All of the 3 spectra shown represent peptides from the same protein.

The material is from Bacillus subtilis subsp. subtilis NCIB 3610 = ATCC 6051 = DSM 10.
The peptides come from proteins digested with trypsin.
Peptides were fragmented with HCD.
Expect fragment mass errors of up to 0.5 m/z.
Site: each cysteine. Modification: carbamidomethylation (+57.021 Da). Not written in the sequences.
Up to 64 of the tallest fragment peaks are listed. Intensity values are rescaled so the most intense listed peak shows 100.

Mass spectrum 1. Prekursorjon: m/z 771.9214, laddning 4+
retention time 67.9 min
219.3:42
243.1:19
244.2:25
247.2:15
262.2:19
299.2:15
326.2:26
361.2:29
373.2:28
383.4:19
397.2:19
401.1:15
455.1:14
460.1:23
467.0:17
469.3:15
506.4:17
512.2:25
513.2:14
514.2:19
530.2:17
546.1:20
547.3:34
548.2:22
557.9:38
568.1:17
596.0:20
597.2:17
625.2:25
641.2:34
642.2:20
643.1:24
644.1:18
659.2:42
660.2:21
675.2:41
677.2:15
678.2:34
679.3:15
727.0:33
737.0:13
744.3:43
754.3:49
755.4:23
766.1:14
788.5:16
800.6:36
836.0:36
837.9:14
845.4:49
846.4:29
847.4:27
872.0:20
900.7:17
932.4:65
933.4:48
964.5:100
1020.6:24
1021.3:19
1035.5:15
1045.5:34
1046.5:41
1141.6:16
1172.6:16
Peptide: GKGGHAGIPNNSIDPIAAAGQIISGLQSVVSR
Conf.: high
Assigned peaks: 262.2 -> y2 +SR, 361.2 -> y3 +V, 460.1 -> y4 +V, 547.3 -> y5 +S, 675.2 -> y6 +Q, 788.5 -> y7 +L, 845.4 -> y8 +G, 932.4 -> y9 +S, 1045.5 -> y10 +I, 243.1 -> b3 +GKG, 219.3 -> b5^2+ +GH, 678.2 -> b8 +AGI, 800.6 -> b17^2+, 557.9 -> b18^3+ +A, 964.5 -> b21^2+ +AGQ, 1020.6 -> b22^2+ +I, 530.2 -> y5-17, 1141.6 -> y11-17, 836.0 -> b18^2+ or y17^2+, 679.3 -> b8 M+1, 846.4 -> y8 M+1, 933.4 -> y9 M+1

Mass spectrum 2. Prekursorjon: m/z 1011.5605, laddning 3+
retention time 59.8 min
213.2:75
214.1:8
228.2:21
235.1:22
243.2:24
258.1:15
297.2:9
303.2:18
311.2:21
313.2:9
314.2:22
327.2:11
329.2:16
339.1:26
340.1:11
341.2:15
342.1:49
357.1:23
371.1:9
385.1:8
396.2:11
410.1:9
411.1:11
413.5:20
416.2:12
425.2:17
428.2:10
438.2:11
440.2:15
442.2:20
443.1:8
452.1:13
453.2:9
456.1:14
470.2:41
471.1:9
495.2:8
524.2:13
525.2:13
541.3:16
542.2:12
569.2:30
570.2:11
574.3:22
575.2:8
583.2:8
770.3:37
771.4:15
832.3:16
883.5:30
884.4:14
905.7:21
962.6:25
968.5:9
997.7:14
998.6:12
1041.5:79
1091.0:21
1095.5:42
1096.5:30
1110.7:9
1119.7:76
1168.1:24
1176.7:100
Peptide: VLEAGVLNGVSAIFGMHNKPDLPVGTIGVK
Conf.: high
Assigned peaks: 303.2 -> y3 +GVK, 416.2 -> y4 +I, 574.3 -> y6 +GT, 770.3 -> y8 +PV, 883.5 -> y9 +L, 1095.5 -> y11 +PD, 997.7 -> y19^2+, 1041.5 -> y20^2+ +S, 1091.0 -> y21^2+ +V, 213.2 -> b2 +VL, 342.1 -> b3 +E, 470.2 -> b5 +AG, 569.2 -> b6 +V, 452.1 -> b5-18, 314.2 -> a3, 385.1 -> a4, 541.3 -> a6, 442.2 -> a5 or y9^2+, 905.7 -> y17^2+ or b18^2+, 471.1 -> b5 M+1, 570.2 -> b6 M+1, 575.2 -> y6 M+1, 771.4 -> y8 M+1, 884.4 -> y9 M+1, 1096.5 -> y11 M+1

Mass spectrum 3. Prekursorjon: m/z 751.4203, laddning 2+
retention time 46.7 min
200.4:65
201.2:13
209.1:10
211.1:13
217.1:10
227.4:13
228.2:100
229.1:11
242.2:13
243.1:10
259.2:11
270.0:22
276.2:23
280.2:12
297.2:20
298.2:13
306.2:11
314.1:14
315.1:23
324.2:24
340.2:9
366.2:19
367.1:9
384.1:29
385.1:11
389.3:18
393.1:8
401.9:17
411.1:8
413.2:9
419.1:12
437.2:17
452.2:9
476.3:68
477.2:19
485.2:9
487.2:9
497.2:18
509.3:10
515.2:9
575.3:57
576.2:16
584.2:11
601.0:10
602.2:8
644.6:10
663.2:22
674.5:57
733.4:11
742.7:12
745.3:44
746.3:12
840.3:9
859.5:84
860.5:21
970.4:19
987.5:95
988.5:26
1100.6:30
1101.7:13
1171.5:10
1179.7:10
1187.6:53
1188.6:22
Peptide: NISSLQNAVVSITR
Conf.: high
Assigned peaks: 276.2 -> y2 +TR, 389.3 -> y3 +I, 476.3 -> y4 +S, 575.3 -> y5 +V, 674.5 -> y6 +V, 745.3 -> y7 +A, 859.5 -> y8 +N, 987.5 -> y9 +Q, 1100.6 -> y10 +L, 1187.6 -> y11 +S, 228.2 -> b2 +NI, 315.1 -> b3 +S, 515.2 -> b5 +SL, 259.2 -> y2-17, 211.1 -> b2-17, 297.2 -> b3-18, 384.1 -> b4-18, 497.2 -> b5-18, 200.4 -> a2, 487.2 -> a5, 742.7 -> prec-18^2+, 477.2 -> y4 M+1, 576.2 -> y5 M+1, 746.3 -> y7 M+1, 860.5 -> y8 M+1, 988.5 -> y9 M+1, 1101.7 -> y10 M+1, 1188.6 -> y11 M+1

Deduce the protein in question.
N-acetylcysteine deacetylase (scmP, P54955).

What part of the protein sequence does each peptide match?
VLEAGVLNGVSAIFGMHNKPDLPVGTIGVK (142-171), GKGGHAGIPNNSIDPIAAAGQIISGLQSVVSR (188-219), NISSLQNAVVSITR (220-233).

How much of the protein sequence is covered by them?
Covered residues: 76/380 (20%).